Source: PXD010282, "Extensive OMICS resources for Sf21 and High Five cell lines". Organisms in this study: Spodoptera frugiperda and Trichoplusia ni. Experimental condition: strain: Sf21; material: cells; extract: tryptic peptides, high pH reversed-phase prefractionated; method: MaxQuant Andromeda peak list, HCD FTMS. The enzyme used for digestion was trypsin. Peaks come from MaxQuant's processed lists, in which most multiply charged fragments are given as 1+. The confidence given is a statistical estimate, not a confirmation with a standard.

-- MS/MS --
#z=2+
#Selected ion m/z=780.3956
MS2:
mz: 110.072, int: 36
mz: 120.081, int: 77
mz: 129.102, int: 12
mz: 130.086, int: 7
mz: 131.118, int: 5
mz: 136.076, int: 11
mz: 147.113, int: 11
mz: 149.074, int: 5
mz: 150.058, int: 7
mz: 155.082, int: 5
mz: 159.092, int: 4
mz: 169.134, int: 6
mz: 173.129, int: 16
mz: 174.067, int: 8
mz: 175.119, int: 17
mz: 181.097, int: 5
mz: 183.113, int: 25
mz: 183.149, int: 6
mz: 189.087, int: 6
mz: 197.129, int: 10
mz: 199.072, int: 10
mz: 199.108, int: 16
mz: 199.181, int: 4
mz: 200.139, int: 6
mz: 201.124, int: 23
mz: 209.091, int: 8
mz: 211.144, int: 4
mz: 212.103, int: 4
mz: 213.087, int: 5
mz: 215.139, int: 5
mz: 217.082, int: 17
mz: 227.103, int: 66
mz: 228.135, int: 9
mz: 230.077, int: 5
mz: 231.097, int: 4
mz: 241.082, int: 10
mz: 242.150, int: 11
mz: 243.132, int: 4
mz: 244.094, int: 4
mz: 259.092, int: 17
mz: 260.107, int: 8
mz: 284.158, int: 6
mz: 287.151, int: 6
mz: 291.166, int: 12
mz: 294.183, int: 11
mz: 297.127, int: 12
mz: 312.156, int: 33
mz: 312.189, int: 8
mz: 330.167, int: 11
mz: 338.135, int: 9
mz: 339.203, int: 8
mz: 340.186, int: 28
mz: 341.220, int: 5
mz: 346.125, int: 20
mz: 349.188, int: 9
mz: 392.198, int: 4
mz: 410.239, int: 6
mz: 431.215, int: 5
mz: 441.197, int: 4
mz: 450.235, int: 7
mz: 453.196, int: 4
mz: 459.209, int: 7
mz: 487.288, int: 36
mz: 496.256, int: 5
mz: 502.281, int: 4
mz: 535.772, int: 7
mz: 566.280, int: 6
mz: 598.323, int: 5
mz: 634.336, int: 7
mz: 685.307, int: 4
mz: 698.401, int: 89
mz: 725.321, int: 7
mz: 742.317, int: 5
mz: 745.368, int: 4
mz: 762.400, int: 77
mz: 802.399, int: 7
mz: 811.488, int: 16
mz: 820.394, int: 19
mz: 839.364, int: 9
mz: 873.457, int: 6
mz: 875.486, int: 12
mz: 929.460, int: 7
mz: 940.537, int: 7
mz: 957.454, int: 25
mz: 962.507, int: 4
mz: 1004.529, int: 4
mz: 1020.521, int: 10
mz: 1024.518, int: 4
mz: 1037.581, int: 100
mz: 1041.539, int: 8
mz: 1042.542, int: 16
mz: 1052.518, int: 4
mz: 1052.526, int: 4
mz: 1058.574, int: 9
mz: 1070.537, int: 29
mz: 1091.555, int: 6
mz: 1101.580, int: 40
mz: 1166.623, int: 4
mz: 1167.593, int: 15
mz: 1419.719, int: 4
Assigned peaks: y1 175.12; y3 453.20; y4 566.28; y6 762.40; y7 875.49; y8 1004.53; y9 1101.58; b2 201.12; b3 330.17; b4 459.21; b6 685.31; y4-CH4SO 502.28; y6-CH4SO 698.40; y6-NH3 745.37; y7-CH4SO 811.49; y9-CH4SO 1037.58; y10-CH4SO 1166.62; b2-H2O 183.11; b3-H2O 312.16; b4-H2O 441.20; a2 173.13; a4 431.22; PEI internal 340.19; SEE internal 346.13
Putative peptide: LSEEPEIPVLM[Oxidation]MR, 0.50 or LSEEPEIPVLMM[Oxidation]R, 0.45
Measured neutral mass: 1558.777 Da